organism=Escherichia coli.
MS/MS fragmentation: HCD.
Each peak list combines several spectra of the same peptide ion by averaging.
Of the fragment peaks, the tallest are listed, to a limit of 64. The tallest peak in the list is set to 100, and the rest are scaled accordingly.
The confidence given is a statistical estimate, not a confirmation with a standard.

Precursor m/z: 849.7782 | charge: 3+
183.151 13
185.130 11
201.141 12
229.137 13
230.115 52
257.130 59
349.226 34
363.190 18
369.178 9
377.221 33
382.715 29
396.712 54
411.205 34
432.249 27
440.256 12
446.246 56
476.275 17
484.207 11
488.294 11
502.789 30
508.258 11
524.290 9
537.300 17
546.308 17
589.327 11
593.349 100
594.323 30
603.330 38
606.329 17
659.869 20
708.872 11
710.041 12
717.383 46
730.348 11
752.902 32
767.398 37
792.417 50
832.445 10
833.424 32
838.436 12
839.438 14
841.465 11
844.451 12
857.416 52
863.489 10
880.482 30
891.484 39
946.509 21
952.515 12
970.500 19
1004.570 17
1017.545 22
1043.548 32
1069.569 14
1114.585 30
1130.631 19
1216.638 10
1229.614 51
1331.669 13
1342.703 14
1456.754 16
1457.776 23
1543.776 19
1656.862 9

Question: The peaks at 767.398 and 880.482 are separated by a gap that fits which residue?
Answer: The gap comes to 113.084. The residue that fits is leucine or isoleucine (L/I), residue mass 113.084.

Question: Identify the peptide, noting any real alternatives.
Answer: AAQIRDHVLSNLDAYLYQLSEK
Chance of being right: 0.99

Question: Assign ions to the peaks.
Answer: 363.190 (y3+), 396.712 (b7++), 446.246 (b8++), 476.275 (y4+), 502.789 (b9++), 508.258 (int RDHV), 537.300 (b10-H2O++), 546.308 (b10++), 594.323 (b11-H2O++), 603.330 (b11++), 659.869 (b12++), 708.872 (b13-NH3++), 717.383 (b13++), 752.902 (b14++), 767.398 (y6+), 792.417 (b7+), 863.489 (a8+), 880.482 (y7+), 891.484 (b8+), 1004.570 (b9+), 1043.548 (y8+), 1114.585 (y9+), 1229.614 (y10+), 1342.703 (y11+), 1456.754 (y12+), 1457.776 (y12+ M+1), 1543.776 (y13+), 1656.862 (y14+)

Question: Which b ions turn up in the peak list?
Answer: b7, b8, b9, b10, b11, b12, b13 and b14.

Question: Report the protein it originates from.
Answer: Uncharacterized electron transport protein YkgF (ykgF, P77536), residues 55 to 76.

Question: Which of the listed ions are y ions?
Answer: y3, y4, y6, y7, y8, y9, y10, y11, y12, y13 and y14.

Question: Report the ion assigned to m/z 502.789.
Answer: It is b9++ at m/z 502.789: the first 9 residues (AAQIRDHVL), charge 2+.